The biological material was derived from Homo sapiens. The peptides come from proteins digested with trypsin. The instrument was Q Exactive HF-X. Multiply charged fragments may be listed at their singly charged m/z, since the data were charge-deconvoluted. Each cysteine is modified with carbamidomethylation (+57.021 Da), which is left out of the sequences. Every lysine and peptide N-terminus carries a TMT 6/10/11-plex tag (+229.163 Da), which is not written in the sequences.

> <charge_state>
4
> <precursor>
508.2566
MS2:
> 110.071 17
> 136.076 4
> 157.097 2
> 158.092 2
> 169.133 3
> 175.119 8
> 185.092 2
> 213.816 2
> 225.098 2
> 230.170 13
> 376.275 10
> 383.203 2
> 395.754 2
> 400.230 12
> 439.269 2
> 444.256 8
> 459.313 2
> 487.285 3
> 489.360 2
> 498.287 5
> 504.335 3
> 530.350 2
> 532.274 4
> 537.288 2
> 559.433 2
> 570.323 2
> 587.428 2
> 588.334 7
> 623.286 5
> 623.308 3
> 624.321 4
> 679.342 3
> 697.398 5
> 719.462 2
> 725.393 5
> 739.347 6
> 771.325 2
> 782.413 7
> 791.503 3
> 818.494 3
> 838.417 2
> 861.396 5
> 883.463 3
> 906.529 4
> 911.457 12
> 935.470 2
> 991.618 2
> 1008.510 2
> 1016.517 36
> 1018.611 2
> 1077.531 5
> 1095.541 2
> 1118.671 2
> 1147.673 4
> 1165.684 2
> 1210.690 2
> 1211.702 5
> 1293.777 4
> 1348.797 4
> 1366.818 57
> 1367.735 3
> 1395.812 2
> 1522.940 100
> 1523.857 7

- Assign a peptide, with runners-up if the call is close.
  1. WATHGEPSPVN[Deamidated]SHPQR, 99%

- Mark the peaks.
  imm. H (110.071) | y1-NH3 (158.092) | y1 (175.119) | whole tag (230.170) | y3-NH3 (383.203) | y3 (400.230) | b2 (487.285) | y4 (537.288) | b3-H2O (570.323) | b3 (588.334) | y5 (624.321) | a4 (697.398) | b4 (725.393) | y6 (739.347) | b5 (782.413) | y7 (838.417) | a6 (883.463) | b6 (911.457) | y8 (935.470) | b7 (1008.510) | b8-H2O (1077.531) | b8 (1095.541)